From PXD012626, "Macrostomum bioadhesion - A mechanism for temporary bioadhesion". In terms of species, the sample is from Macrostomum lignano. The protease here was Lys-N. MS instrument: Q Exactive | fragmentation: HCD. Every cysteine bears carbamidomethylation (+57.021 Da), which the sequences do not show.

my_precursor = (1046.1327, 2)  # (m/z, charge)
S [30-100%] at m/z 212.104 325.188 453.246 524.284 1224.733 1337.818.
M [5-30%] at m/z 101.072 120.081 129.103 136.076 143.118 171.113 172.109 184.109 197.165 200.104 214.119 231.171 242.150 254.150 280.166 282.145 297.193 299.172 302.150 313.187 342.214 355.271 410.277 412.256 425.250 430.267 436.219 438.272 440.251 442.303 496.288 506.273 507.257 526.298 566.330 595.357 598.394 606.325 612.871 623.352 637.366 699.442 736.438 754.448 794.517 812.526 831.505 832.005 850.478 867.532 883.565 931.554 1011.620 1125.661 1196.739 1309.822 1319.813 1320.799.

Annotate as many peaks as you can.
- 231.17: y2+ +VL
- 430.27: y4+ +QA
- 754.45: y7+ +PNI
- 867.53: y8+ +L
- 355.27: b3+ +KLL
- 442.30: b4+ +S
- 598.39: b6+ +GV
- 699.44: b7+ +T
- 812.53: b8+ +I
- 883.57: b9+ +A
- 1011.62: b10+ +Q
- 1125.66: b12+ +GG
- 1224.73: b13+ +V
- 612.87: b13++
- 1337.82: b14+ +L
- 831.51: b17++ +PNI
- 412.26: y4-H2O+
- 794.52: b8-H2O+
- 1319.81: b14-H2O+
- 1320.80: b14-NH3+
- 1196.74: a13+
- 1309.82: a14+
- 214.12: internal-GGV
- 299.17: internal-QAV
- 313.19: internal-IAQ
- 325.19: internal-LPN
- 438.27: internal-LPNI
- 453.25: internal-PNIQ
- 524.28: internal-PNIQA
- 623.35: internal-PNIQAV
- 101.07: imm(Q)
- 832.01: b17++ iso1

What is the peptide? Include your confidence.
KLLSGVTIAQGGVLPNIQAVL
ID confidence: very high, 99%

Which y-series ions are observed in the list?
y2, y4, y7 and y8.

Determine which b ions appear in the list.
b3, b4, b6, b7, b8, b9, b10, b12, b13, b14 and b17.

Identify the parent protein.
Histone H2A (BOX15_Mlig008896g1, A0A267E4M0), residues 148 to 168 (not unique: other genes encoding it, 5).

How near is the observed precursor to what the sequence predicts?
The calculated m/z equals 1046.1304; accordingly, the error equals +2.2 ppm.